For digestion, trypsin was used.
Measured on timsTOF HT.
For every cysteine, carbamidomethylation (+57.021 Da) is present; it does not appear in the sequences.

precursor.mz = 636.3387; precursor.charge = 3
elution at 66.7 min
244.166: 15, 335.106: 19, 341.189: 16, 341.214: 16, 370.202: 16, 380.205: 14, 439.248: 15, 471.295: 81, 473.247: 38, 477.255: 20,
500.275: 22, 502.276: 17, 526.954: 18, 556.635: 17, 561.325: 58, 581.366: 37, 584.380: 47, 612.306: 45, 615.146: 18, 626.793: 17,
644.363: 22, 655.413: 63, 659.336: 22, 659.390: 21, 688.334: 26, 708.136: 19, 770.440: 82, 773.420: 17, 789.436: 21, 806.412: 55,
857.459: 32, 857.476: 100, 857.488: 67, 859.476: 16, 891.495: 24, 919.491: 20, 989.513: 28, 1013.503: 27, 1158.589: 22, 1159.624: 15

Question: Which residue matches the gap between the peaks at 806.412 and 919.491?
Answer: Difference 113.079, in line with leucine or isoleucine (L/I) (residue mass 113.084).

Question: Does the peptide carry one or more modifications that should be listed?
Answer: No, there is none to report.

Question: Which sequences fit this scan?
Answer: YFPEVLGLMSDAIINPK (secure)

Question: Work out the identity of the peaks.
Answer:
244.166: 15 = y2, 335.106: 19 = n/a, 341.189: 16 = n/a, 341.214: 16 = n/a, 370.202: 16 = n/a, 380.205: 14 = n/a, 439.248: 15 = n/a, 471.295: 81 = y4, 473.247: 38 = n/a, 477.255: 20 = n/a,
500.275: 22 = n/a, 502.276: 17 = n/a, 526.954: 18 = n/a, 556.635: 17 = n/a, 561.325: 58 = n/a, 581.366: 37 = n/a, 584.380: 47 = y5, 612.306: 45 = n/a, 615.146: 18 = n/a, 626.793: 17 = n/a,
644.363: 22 = n/a, 655.413: 63 = y6, 659.336: 22 = n/a, 659.390: 21 = n/a, 688.334: 26 = n/a, 708.136: 19 = n/a, 770.440: 82 = y7, 773.420: 17 = n/a, 789.436: 21 = n/a, 806.412: 55 = b7,
857.459: 32 = n/a, 857.476: 100 = y8, 857.488: 67 = n/a, 859.476: 16 = n/a, 891.495: 24 = a8, 919.491: 20 = b8, 989.513: 28 = n/a, 1013.503: 27 = n/a, 1158.589: 22 = n/a, 1159.624: 15 = n/a

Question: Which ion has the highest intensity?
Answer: The peak at m/z 857.476 belongs to y8, i.e. the last 8 residues (SDAIINPK), charge 1+.

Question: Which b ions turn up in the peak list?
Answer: b7 and b8.

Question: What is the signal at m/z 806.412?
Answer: The peak at m/z 806.412 is b7: the first 7 residues (YFPEVLG), charge 1+.